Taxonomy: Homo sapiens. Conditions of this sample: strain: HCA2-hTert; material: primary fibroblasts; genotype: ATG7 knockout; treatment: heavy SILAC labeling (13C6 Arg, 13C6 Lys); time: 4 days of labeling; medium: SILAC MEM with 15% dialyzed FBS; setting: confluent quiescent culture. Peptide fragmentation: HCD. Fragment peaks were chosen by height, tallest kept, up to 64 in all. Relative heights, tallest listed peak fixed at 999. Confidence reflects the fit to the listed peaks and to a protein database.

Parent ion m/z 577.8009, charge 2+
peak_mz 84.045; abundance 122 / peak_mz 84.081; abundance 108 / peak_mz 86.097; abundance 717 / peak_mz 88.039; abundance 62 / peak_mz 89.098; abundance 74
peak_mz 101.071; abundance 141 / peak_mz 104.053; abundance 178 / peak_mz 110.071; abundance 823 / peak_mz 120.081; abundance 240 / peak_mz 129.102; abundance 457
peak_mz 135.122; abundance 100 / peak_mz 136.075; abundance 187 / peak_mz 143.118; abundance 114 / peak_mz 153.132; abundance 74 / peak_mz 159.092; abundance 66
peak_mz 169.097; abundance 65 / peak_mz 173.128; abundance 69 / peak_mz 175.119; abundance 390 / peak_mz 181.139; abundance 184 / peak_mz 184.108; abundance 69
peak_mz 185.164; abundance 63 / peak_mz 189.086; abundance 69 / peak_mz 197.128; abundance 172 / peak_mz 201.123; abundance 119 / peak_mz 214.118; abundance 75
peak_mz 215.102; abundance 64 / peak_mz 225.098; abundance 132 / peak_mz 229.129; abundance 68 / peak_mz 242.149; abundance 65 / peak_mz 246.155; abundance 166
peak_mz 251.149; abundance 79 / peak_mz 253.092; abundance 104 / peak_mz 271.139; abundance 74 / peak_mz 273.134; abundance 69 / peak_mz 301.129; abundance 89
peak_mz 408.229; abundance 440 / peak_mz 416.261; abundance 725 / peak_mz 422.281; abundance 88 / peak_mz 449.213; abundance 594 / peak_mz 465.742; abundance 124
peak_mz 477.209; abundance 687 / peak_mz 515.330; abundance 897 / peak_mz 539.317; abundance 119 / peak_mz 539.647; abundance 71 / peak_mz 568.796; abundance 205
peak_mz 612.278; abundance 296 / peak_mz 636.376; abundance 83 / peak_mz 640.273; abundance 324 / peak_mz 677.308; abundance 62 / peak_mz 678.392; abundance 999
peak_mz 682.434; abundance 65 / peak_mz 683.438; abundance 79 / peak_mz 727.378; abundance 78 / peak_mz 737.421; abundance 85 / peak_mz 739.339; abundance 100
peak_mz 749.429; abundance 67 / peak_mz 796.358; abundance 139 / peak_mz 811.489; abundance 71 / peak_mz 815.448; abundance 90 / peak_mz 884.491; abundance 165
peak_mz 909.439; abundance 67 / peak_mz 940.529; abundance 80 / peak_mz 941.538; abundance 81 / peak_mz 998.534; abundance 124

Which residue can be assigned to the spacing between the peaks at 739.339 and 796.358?
The peaks are 57.019 apart, matching glycine (G) with residue mass 57.021.

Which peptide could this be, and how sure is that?
(-17.03)-QIDHYVGIAR, almost certain, 99%

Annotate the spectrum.
a1 at 84.045 | immonium L/I at 86.097 | immonium D at 88.039 | immonium Q at 101.071 | immonium H at 110.071 | immonium Y at 136.075 | y1 at 175.119 | a2 at 197.128 | int(DH-CO) at 225.098 | y2-NH3 at 229.129 | int(GIA) at 242.149 | y2 at 246.155 | int(DH) at 253.092 | int(HY-CO) at 273.134 | int(HY) at 301.129 | y7²⁺ at 408.229 | y4 at 416.261 | a4 at 449.213 | y8²⁺ at 465.742 | b4 at 477.209 | y5 at 515.330 | p-H2O²⁺ at 568.796 | a5 at 612.278 | b5 at 640.273 | y6 at 678.392 | b6 at 739.339 | b7 at 796.358 | y7 at 815.448 | b8 at 909.439

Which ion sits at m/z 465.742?
The signal at m/z 465.742 corresponds to y8²⁺, namely the last 8 residues (DHYVGIAR), charge 2+.

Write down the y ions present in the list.
y1, y2, y4, y5, y6, y7 and y8.